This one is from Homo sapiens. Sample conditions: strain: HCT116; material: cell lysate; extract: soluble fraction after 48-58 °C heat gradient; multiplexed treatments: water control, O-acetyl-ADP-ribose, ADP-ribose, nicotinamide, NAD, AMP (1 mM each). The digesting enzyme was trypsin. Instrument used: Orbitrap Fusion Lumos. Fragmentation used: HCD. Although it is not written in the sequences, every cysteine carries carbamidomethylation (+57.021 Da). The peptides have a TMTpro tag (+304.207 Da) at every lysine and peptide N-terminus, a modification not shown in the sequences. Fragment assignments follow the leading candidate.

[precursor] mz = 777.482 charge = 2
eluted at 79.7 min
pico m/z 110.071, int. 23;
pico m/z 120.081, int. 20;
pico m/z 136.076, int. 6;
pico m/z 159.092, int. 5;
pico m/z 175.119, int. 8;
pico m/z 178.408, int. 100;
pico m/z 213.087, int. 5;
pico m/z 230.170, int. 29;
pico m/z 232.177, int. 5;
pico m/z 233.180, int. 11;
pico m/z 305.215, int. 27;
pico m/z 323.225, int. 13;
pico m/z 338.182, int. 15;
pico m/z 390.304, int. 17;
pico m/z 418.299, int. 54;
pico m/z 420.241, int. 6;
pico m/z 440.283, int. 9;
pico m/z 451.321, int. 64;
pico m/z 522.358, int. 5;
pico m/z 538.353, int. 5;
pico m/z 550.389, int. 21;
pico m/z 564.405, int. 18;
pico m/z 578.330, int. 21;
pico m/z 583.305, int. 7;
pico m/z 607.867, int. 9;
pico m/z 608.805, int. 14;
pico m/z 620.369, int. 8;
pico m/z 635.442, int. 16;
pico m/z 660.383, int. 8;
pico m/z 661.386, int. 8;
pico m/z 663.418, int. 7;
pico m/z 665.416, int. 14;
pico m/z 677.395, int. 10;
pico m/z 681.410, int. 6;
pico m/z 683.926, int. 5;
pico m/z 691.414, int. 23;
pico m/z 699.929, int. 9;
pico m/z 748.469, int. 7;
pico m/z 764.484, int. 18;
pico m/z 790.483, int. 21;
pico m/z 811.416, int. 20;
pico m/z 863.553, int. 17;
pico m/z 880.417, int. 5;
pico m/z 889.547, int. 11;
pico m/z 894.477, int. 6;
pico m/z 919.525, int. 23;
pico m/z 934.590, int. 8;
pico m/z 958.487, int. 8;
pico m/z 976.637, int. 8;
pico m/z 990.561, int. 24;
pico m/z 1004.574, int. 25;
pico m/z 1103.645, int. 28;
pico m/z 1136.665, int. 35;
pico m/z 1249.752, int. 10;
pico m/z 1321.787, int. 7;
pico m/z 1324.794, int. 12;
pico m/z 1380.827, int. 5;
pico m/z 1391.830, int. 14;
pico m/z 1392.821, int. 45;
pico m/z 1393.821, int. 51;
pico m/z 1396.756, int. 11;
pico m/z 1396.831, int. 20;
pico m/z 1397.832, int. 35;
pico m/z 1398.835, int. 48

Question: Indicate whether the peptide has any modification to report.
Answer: No modification to report.

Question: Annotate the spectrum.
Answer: 451.32 is y1 +K, 564.41 is y2 +L, 635.44 is y3 +A, 764.48 is y4 +E, 863.55 is y5 +V, 976.64 is y6 +I, 1136.67 is y7 +C, 418.30 is b1 +L, 578.33 is b2 +C, 691.41 is b3 +I, 790.48 is b4 +V, 919.53 is b5 +E, 990.56 is b6 +A, 1103.65 is b7 +L, 390.30 is a1, 663.42 is a3, 305.22 is intact tag

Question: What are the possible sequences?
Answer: LCIVEALK
Chance of being right: 99%

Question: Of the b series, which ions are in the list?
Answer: b1, b2, b3, b4, b5, b6 and b7.

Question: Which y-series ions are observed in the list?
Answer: y1, y2, y3, y4, y5, y6 and y7.